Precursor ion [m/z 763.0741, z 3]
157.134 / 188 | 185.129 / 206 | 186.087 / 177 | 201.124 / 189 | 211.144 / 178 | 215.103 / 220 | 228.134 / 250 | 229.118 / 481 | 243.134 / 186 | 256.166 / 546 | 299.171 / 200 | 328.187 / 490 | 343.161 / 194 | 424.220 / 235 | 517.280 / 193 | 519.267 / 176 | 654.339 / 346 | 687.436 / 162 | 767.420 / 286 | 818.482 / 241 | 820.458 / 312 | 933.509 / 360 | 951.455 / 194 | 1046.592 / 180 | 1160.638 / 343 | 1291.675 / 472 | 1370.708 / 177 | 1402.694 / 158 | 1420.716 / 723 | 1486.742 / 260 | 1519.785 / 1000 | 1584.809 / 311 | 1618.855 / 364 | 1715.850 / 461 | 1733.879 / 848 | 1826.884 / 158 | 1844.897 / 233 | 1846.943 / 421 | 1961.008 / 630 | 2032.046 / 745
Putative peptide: AAIANLDVVEMNLDMAKDLLK
Match confidence: high, 99%
Theoretical neutral mass: 2286.1963 Da
Precursor error: +1.8 ppm
Share of listed intensity explained: 70%
Bonds covered: 12 of 20
From protein: Caprin-1 dimerization domain-containing protein (NEMVEDRAFT_v1g245801, A7SK30)
Location: 130-150
Organism: Nematostella vectensis
Order not shown by the fragments: A1-I3, N5-L6, A16-K21
Labelled peaks: 157.134 (int AI-CO) | 185.129 (int AI) | 186.087 (int AN) | 201.124 (int LD-CO) | 215.103 (int DV) | 228.134 (int NL) | 229.118 (int LD) | 256.166 (b3) | 299.171 (int IAN) | 328.187 (int LDV) | 343.161 (int NLD) | 424.220 (b5-NH3) | 687.436 (y6) | 818.482 (y7) | 933.509 (y8) | 1046.592 (y9) | 1160.638 (y10) | 1291.675 (y11) | 1420.716 (y12) | 1519.785 (y13) | 1618.855 (y14) | 1733.879 (y15) | 1961.008 (y17) | 2032.046 (y18)

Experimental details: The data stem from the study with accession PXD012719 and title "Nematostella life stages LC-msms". Taxonomy: Nematostella vectensis. Cleaved with trypsin. Which instrument? Q Exactive. Fragments with a clear isotope pattern were recalculated as singly charged ions.